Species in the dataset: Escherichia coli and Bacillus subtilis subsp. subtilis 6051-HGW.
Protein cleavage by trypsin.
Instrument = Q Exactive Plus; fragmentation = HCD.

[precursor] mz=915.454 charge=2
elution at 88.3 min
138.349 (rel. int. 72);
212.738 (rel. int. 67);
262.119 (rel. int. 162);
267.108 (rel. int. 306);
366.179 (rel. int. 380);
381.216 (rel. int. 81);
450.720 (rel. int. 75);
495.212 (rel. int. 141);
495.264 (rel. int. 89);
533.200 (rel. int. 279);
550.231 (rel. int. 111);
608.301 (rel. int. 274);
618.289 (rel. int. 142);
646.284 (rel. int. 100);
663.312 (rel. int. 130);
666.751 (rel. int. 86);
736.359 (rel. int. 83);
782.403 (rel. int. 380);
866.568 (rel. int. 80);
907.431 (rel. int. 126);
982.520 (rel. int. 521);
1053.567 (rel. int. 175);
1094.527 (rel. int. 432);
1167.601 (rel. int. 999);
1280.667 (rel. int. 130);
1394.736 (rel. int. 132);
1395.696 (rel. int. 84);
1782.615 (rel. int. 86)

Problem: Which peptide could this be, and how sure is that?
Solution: SSFNNINASISSINAYK
Certainty: firm
Other candidates: none close

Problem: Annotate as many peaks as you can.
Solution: internal-FN = 262.12 | y3 = 381.22 | y4 = 495.26 | b5-17 = 533.20 | b5 = 550.23 | b6-17 = 646.28 | b6 = 663.31 | y7 = 782.40 | y9 = 982.52 | y10 = 1053.57 | y11 = 1167.60 | y12 = 1280.67 | y13 = 1394.74

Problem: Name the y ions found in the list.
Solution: y3, y4, y7, y9, y10, y11, y12 and y13.